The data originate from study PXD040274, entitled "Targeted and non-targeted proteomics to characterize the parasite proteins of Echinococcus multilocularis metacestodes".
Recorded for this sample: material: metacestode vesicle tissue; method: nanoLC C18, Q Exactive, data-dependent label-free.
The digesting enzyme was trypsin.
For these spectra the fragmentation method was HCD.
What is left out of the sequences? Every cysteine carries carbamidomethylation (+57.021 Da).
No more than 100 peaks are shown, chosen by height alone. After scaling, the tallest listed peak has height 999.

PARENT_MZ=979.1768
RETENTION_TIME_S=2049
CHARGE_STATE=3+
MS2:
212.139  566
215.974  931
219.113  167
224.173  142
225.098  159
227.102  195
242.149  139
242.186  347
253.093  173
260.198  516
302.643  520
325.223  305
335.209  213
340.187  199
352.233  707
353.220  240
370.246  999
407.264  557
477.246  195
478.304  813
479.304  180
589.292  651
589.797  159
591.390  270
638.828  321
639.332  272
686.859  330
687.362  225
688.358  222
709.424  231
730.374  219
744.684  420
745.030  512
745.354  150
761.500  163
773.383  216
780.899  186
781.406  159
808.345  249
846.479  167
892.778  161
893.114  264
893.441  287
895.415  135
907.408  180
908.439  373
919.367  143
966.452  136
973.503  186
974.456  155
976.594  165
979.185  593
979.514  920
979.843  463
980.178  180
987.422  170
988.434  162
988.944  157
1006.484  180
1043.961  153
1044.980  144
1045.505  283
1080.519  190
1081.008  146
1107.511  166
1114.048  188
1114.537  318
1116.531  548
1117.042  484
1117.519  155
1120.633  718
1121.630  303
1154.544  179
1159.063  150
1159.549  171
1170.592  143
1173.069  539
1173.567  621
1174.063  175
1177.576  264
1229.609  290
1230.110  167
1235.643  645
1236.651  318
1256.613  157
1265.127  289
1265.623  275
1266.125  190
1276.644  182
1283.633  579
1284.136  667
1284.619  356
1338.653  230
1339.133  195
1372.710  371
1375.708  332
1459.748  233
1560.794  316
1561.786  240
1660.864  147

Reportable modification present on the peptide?
No modifications to list.

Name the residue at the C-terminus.
Lysine [K].

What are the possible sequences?
* KLQPEIHSEDVVTSHDGSTNGLIAFIK, very high, 99%

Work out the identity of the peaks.
370.246  b(3)
478.304  y(4)
1120.633  y(11)
352.233  b(3)-H2O
1284.136  y(24)²⁺ isotope
589.292  b(10)²⁺
1235.643  y(12)
1173.567  b(22)²⁺ isotope
1283.633  y(24)²⁺
407.264  y(3)
1116.531  b(21)²⁺
1173.069  b(22)²⁺
260.198  y(2)
1117.042  b(21)²⁺ isotope
908.439  b(16)²⁺
1372.710  y(13)
242.186  b(2)
1375.708  b(12)
686.859  y(13)²⁺
638.828  b(11)²⁺
1236.651  y(12) isotope
1560.794  y(15)
1121.630  y(11) isotope
1229.609  b(23)²⁺
1265.127  b(24)²⁺
1045.505  y(20)²⁺
1265.623  b(24)²⁺ isotope
639.332  b(11)²⁺ isotope
591.390  y(5)
1177.576  b(10)
1561.786  y(15) isotope
353.220  b(3)-NH3
1459.748  y(14)
709.424  b(6)
1338.653  b(25)²⁺
687.362  y(13)²⁺ isotope
730.374  y(14)²⁺
773.383  b(14)-H2O²⁺
340.187  PEI internal
227.102  PE internal
1339.133  y(25)-NH3²⁺
477.246  PEIH internal
1266.125  b(24)²⁺ 2nd isotope
1114.048  y(21)²⁺
780.899  y(15)²⁺
973.503  p-NH3³⁺
1276.644  b(11)
479.304  y(4) isotope
1174.063  b(22)²⁺ 2nd isotope
253.093  HD internal
1159.549  b(10)-H2O
219.113  AF internal
1230.110  b(23)²⁺ isotope
846.479  b(7)
1107.511  b(21)-H2O²⁺
976.594  y(9)
761.500  y(7)
589.797  b(10)²⁺ isotope
225.098  HS internal
781.406  y(15)²⁺ isotope
1256.613  b(24)-NH3²⁺
1170.592  y(22)²⁺
224.173  b(2)-H2O
242.149  LQ internal

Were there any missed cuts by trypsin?
Yes; the enzyme missed 1, after K1.

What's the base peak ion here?
Identity of m/z 370.246: b(3) - the first 3 residues (KLQ), charge 1+.